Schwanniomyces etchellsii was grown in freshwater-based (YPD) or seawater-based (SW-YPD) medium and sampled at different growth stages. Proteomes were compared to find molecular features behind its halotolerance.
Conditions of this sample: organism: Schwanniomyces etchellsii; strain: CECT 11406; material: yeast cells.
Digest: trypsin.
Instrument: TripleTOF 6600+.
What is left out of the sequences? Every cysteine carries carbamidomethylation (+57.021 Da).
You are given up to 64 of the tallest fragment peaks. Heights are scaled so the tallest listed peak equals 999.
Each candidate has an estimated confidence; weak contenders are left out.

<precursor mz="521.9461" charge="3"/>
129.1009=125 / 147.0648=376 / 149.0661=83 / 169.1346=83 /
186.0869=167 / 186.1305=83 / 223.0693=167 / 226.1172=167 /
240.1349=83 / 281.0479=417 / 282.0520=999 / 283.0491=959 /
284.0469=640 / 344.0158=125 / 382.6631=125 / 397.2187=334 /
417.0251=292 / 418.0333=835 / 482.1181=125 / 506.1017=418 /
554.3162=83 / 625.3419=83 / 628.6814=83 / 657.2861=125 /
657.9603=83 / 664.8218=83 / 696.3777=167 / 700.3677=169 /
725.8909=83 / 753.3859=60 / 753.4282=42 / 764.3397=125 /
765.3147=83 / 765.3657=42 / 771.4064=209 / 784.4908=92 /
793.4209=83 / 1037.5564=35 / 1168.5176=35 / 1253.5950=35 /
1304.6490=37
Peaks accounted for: [(625.3419, "y5"), (696.3777, "y6"), (793.4209, "y7"), (397.2187, "y7(2+)"), (186.0869, "b2"), (700.3677, "b7"), (771.4064, "b8"), (753.3859, "b8-H2O")]
Call: NADKVTAAPAALEHR
Confidence: 90%
Mods: none
Elemental formula: C66H110N22O22
Theoretical neutral mass: 1562.8165 Da
Explained intensity: 15%
Bonds covered: 5 of 14
Observed mass: 1562.816 Da
Residues the ladder does not order: N1-A2, D3-A7, A11-R15